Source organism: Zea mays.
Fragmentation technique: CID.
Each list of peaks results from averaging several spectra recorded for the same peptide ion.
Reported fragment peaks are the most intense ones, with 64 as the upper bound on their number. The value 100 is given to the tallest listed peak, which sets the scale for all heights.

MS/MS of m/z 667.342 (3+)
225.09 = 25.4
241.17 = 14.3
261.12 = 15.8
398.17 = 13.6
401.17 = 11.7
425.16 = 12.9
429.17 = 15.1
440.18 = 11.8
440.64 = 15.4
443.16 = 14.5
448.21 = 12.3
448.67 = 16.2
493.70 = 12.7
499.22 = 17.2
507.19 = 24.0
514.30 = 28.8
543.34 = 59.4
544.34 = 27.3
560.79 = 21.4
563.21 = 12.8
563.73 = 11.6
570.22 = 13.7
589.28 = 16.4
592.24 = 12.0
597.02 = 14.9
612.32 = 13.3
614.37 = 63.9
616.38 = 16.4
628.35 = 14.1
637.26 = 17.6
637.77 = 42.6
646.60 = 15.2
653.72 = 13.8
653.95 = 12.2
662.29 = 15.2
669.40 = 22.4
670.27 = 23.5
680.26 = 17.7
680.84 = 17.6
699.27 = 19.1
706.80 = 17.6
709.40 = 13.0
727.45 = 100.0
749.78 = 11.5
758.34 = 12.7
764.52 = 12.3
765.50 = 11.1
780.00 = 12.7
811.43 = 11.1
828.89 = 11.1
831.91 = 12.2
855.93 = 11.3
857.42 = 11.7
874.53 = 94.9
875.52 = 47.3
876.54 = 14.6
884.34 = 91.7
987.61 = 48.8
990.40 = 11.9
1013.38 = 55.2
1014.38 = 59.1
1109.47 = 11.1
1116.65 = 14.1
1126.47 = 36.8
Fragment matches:
y5+	543.34
y6+	614.37
y7+	727.45
y8+	874.53
y9+	987.61
y10+	1116.65
b2+	225.09
b7+	884.34
b8+	1013.38
b8++	507.19
b9+	1126.47
b9++	563.73
b10++	637.26
b6-H2O+	680.26
b9-NH3+	1109.47
y5+ iso1	544.34
b8+ iso1	1014.38
Best candidate: SHNETEWELFLAPLVSK
ID confidence: probable, 90%
Mods: none
Cleavages seen: 7 of 16
Stretches of unproven order: S1-H2, N3-W7, P13-K17